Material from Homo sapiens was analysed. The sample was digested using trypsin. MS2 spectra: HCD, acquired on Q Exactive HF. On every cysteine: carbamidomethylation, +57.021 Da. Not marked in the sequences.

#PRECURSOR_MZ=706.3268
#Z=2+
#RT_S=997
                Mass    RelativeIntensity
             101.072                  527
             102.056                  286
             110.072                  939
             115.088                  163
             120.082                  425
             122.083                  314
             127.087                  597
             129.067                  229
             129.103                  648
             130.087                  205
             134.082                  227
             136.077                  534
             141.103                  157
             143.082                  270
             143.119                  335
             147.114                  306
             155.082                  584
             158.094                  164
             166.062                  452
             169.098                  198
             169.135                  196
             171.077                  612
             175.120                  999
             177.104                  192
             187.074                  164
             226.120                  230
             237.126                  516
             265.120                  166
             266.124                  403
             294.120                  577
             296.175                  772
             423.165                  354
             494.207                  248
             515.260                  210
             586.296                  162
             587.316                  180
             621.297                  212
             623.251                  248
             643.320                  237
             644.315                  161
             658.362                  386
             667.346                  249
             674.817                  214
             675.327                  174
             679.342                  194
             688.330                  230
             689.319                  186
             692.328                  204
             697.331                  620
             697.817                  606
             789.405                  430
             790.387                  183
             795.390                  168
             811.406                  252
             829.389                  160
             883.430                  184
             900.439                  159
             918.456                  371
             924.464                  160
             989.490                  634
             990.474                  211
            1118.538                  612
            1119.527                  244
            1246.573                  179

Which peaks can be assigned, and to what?
175.120 [y1], 587.316 [y5], 658.362 [y6], 789.405 [y7], 918.456 [y8], 989.490 [y9], 1118.538 [y10], 1246.573 [y11], 166.062 [b1], 294.120 [b2], 423.165 [b3], 494.207 [b4], 623.251 [b5], 158.094 [y1-17], 900.439 [y8-18], 266.124 [a2], 697.331 [parent-18^2], 697.817 [parent-17^2], 101.072 [Q immonium], 102.056 [E immonium], 110.072 [H immonium]

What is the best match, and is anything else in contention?
[Formyl]-HQEAEMAQNAVR (90%)